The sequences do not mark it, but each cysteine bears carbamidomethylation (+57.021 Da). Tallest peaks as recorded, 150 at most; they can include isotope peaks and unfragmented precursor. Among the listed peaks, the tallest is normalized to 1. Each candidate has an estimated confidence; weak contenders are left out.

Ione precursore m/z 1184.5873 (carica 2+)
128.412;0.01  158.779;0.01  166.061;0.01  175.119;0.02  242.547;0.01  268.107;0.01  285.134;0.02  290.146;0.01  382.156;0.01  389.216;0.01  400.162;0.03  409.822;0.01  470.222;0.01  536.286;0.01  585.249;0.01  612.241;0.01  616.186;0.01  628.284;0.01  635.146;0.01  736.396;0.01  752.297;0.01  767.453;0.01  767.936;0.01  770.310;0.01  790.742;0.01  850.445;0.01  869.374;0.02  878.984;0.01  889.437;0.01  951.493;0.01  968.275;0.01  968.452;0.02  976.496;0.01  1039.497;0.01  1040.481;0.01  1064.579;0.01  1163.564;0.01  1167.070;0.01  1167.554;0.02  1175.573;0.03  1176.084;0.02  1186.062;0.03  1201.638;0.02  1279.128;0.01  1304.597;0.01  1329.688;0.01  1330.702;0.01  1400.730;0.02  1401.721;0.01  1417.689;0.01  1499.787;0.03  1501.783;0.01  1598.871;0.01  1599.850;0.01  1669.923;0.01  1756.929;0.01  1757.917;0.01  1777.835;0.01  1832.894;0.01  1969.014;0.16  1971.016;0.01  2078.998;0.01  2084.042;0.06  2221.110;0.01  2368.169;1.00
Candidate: FHDPDSAVVAQHLTNTVFVDR
How sure: 90%
Close rivals: none close
Formula: C105H158N30O33; Calculated monoisotopic mass: 2367.1608 Da; Explained intensity: 94%; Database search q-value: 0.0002; From protein: Serine/arginine-rich splicing factor 11 (SRSF11, Q05519); Location: 83-103; Observed mass: 2367.160 Da
Peak labels: 2368.17 p, 1969.01 y(18), 2084.04 y(19), 400.16 b(3), 1175.57 p-H2O 2+, 1499.79 y(13), 1176.08 p-H2O 2+ 13C, 1201.64 y(10), 175.12 y(1), 1167.55 b(11), 968.45 b(9), 869.37 b(8), 1400.73 y(12), 285.13 b(2), 951.49 y(8), 2221.11 y(20), 612.24 b(5), 1329.69 y(11), 536.29 y(4), 1417.69 b(13), 1064.58 y(9), 1756.93 y(16), 1304.60 b(12), 1330.70 y(11) 13C, 1039.50 b(10), 1598.87 y(14), 878.98 y(16) 2+, 389.22 y(3), 1669.92 y(15), 770.31 b(7), 850.45 y(7), 976.50 y(18)-NH3 2+, 1832.89 b(17), 290.15 y(2), 752.30 b(7)-H2O, 736.40 y(6), 470.22 internal PDSAV, 382.16 b(3)-H2O

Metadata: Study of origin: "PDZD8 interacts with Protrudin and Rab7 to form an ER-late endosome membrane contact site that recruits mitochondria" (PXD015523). Sample species: Homo sapiens. Sample conditions: strain: HCT116; material: cells; treatment: DSP crosslinking; extract: immunoprecipitation, on-bead tryptic digest. The protease used was trypsin. Data acquired on Q Exactive Plus. These are deconvoluted peaks, so an ion of higher charge, the precursor included, can appear at its 1+ m/z.